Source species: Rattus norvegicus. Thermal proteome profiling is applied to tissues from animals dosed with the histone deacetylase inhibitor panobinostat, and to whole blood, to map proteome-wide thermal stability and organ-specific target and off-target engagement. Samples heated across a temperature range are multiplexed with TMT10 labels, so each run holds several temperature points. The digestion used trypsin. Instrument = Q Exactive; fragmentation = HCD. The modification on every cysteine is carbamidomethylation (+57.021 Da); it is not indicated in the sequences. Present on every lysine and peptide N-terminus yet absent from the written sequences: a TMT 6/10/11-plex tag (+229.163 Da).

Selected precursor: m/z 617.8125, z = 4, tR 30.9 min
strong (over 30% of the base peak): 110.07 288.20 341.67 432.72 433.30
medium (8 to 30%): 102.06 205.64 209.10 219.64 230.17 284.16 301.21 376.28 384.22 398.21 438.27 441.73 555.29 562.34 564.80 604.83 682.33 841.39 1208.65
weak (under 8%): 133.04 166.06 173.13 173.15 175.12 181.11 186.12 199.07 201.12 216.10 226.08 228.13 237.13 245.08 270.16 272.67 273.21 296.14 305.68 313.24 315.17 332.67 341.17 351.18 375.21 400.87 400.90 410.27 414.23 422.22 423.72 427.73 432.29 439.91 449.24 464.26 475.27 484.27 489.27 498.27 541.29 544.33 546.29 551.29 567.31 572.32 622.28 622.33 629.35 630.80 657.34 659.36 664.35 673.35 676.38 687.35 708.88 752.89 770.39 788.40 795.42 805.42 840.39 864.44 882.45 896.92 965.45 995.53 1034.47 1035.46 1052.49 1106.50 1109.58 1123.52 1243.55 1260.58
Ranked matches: {"AHEDLSINVHASCENEGK": "99%"}
PTMs: only the fixed ones
Formula: C97[13C]8H168N28[15N]2O36S
Intensity explained: 79%
Protein match: Integrin alpha-4 (Itga4, D3ZMQ3)
Protein's organism: Rattus norvegicus
Order taken from the database: none
Ion assignments:
| m/z | ion |
|---|---|
| 341.67 | b4++ |
| 433.30 | y2 |
| 110.07 | immonium H |
| 432.72 | b6-H2O++ |
| 682.33 | b4 |
| 438.27 | b2 |
| 555.29 | b8++ |
| 102.06 | immonium E |
| 376.28 | y1 |
| 230.17 | intact tag |
| 284.16 | b3++ |
| 562.34 | y3 |
| 441.73 | b6++ |
| 219.64 | b2++ |
| 301.21 | b1 |
| 398.21 | b5++ |
| 209.10 | internal HA |
| 604.83 | b9++ |
| 1208.65 | b9 |
| 1109.58 | b8 |
| 1052.49 | y7 |
| 676.38 | y4 |
| 1035.46 | y7-NH3 |
| 489.27 | b7-H2O++ |
| 882.45 | b6 |
| 544.33 | y3-H2O |
| 673.35 | b10++ |
| 410.27 | a2 |
| 659.36 | y4-NH3 |
| 708.88 | b11++ |
| 1123.52 | y8 |
| 201.12 | internal LS |
| 315.17 | internal SIN |
| 173.13 | internal LS-CO |
| 332.67 | b4-H2O++ |
| 1106.50 | y8-NH3 |
| 795.42 | b5 |
| 567.31 | b3 |
| 351.18 | internal NVH |
| 864.44 | b6-H2O |
| 630.80 | y9++ |
| 622.28 | y9-NH3++ |
| 546.29 | b8-H2O++ |
| 788.40 | y5-NH3 |
| 422.22 | internal NVHA |
| 273.21 | a1 |
| 995.53 | b7 |
| 896.92 | b14++ |
| 228.13 | internal IN |
| 449.24 | b10+++ |
| 1260.58 | y9 |
| 181.11 | internal HA-CO |
| 805.42 | y5 |
| 965.45 | y6 |
| 272.67 | y3-H2O++ |
| 1243.55 | y9-NH3 |
| 133.04 | immonium C(cam) |
| 296.14 | internal HAS |
| 464.26 | internal INVH |
| 245.08 | internal ED |
| 1034.47 | y7-H2O |
| 498.27 | b7++ |
| 237.13 | internal VH |
| 664.35 | b10-H2O++ |
| 414.23 | internal SINV |